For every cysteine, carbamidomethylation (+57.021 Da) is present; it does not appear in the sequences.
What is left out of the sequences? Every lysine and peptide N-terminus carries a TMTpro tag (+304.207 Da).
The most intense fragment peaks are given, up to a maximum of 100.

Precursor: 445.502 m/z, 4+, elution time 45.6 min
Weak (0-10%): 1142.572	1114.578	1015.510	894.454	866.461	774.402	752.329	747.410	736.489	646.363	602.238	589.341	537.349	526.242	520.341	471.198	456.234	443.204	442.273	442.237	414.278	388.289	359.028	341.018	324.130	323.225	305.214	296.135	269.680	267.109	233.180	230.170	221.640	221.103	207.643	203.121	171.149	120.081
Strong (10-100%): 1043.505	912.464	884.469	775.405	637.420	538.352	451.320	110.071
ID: HFGEHMVVSK - 0.99
Chemical formula: C68[13C]14H129N17[15N]4O20S; Calculated monoisotopic mass: 1777.9795 Da; Explained intensity: 89%; Cleavages seen: 9 of 9; Species: Rattus norvegicus; Order taken from the database: none
Assignments:
immonium H 110.071
immonium F 120.081
b1++ 221.640
int EH 267.109
y2++ 269.680
intact tag 305.214
int GEH 324.130
a1+ 414.278
b1+ 442.273
y1+ 451.320
int FGEH 471.198
y2-H2O+ 520.341
y2+ 538.352
b2+ 589.341
y3+ 637.420
b3+ 646.363
y4+ 736.489
a4+ 747.410
b4+ 775.405
a5+ 884.469
b5-H2O+ 894.454
b5+ 912.464
a6+ 1015.510
b6+ 1043.505
a7+ 1114.578
b7+ 1142.572

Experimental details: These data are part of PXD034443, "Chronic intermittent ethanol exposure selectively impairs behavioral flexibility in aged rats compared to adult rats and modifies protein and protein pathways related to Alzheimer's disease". The biological material was derived from Rattus norvegicus. Sample details: material: hippocampus; time: young adult (8 weeks old at start); tmt mix: ethanol gavage and water gavage rats; fraction: 7. Protein digestion was performed with trypsin. Acquired on Q Exactive HF.